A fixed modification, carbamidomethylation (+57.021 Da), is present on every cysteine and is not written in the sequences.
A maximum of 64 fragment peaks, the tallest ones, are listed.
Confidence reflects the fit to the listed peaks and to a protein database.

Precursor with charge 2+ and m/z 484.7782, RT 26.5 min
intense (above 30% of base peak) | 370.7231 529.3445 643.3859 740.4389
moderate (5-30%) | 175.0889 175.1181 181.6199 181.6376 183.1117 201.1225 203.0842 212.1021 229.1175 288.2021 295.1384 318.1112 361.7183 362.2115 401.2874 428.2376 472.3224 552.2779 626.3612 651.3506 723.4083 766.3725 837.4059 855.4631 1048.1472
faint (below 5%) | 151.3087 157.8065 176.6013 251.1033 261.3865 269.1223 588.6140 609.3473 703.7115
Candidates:
1) IDPNGAILR (prob. 99%)
PTMs: none
Formula: C42H73N13O13
Theoretical neutral mass: 967.5451 Da
Error: -3.3 ppm
Explained intensity: 70%
Backbone bonds with an ion: 8 of 8
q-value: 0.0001
Protein: Phosphatidylinositol 3-kinase VPS34 (VPS34, P22543)
Position in protein: 821-829
Stretches of unproven order: none
Explained peaks: y1 175.1181, a2 201.1225, internal PN 212.1021, b2 229.1175, internal PNG 269.1223, y2 288.2021, y7-NH3²⁺ 362.2115, y7²⁺ 370.7231, y3 401.2874, y8²⁺ 428.2376, y4 472.3224, y5 529.3445, y6-NH3 626.3612, y6 643.3859, y7-NH3 723.4083, y7 740.4389, y8 855.4631
Probable co-eluting peptide: MADVTFER, 2+, precursor 484.73. Ions: b2 203.0842, b3 318.1112, y4 552.2779, y6 766.3725, y7 837.4059

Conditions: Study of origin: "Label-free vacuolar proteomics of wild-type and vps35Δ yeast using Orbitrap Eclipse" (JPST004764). The sample material stems from Saccharomyces cerevisiae. Experimental condition: strain: BY4741; material: isolated vacuoles; genotype: vps35 deletion; time: stationary phase. Enzyme: trypsin. How were the spectra acquired? On Orbitrap Eclipse, using HCD.